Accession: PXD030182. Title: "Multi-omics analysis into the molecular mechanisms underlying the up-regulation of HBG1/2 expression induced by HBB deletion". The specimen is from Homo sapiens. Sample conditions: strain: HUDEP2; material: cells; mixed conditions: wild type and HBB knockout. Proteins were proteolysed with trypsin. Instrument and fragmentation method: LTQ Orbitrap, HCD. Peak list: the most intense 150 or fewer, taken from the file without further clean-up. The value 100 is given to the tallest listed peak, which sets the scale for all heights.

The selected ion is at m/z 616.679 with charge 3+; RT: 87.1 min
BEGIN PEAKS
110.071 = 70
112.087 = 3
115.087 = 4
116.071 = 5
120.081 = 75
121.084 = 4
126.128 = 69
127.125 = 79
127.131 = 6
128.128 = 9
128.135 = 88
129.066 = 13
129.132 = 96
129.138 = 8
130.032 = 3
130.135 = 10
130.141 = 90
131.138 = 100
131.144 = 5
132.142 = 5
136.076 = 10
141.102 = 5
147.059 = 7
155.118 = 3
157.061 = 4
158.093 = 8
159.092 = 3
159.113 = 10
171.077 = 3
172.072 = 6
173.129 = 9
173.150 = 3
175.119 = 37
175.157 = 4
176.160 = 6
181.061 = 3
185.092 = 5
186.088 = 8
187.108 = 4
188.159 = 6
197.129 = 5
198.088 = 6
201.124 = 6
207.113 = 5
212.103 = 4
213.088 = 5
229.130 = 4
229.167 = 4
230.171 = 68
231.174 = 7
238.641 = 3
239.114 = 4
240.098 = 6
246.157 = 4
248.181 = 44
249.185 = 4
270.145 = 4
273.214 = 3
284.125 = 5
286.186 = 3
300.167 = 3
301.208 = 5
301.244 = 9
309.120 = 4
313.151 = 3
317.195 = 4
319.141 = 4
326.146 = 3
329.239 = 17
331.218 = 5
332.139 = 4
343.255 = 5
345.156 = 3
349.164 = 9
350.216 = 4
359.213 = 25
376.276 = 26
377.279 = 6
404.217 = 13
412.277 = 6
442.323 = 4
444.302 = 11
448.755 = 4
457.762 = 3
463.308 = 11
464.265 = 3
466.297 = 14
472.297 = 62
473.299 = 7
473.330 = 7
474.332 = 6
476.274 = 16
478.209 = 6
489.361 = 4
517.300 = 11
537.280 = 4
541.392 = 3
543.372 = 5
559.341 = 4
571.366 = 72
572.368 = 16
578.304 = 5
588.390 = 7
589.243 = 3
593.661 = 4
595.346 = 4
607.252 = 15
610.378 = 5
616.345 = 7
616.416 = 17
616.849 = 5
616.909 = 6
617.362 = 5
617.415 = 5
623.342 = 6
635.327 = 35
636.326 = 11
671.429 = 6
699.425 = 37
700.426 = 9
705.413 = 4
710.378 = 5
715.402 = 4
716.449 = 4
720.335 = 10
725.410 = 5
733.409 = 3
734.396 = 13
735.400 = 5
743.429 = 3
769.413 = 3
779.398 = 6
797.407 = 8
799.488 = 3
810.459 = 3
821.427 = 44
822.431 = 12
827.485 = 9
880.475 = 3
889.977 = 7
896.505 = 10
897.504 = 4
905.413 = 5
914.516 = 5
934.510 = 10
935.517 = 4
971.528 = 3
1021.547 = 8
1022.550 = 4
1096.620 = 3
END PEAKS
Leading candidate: [+229.1629]-EIVQQSLSVGNFAAR
Chance of being right: 99%
Chemical formula: C78[13C]4H135N22[15N]O25; Monoisotopic mass: 1847.0104 Da; Cleavages seen: 14 of 14; Species: Homo sapiens; Residues whose order the peaks leave open: none
Assigned peaks: 131.138 -> reporter, 129.132 -> reporter, 130.141 -> reporter, 128.135 -> reporter, 127.125 -> reporter, 120.081 -> F immonium, 571.366 -> b3, 126.128 -> reporter, 230.171 -> intact tag, 472.297 -> b2, 821.427 -> y8, 175.119 -> y1, 699.425 -> b4, 635.327 -> y6, 359.213 -> b1, 572.368 -> b3 iso1, 734.396 -> y7, 822.431 -> y8 iso1, 636.326 -> y6 iso1, 444.302 -> a2, 159.113 -> int. SV-CO, 896.505 -> b6-H2O, 130.135 -> reporter, 934.510 -> y9, 173.129 -> int. SL-CO, 827.485 -> b5, 700.426 -> b4 iso1, 128.128 -> reporter, 158.093 -> y1-NH3, 1021.547 -> y10, 129.138 -> reporter, 231.174 -> intact tag iso1, 473.299 -> b2 iso1, 671.429 -> a4, 127.131 -> reporter, 201.124 -> int. SL, 172.072 -> int. GN, 131.144 -> reporter, 735.400 -> y7 iso1, 331.218 -> a1, 578.304 -> y5, 914.516 -> b6, 132.142 -> reporter iso1, 543.372 -> a3, 121.084 -> F immonium iso1, 317.195 -> y3, 229.130 -> y2-NH3, 319.141 -> int. GNF, 897.504 -> b6-H2O iso1, 935.517 -> y9 iso1, 246.157 -> y2, 187.108 -> int. SV, 1022.550 -> y10 iso1, 112.087 -> R-NH3 immonium, 464.265 -> y4, 1096.620 -> b8-H2O, 810.459 -> b5-NH3, 799.488 -> a5, 300.167 -> y3-NH3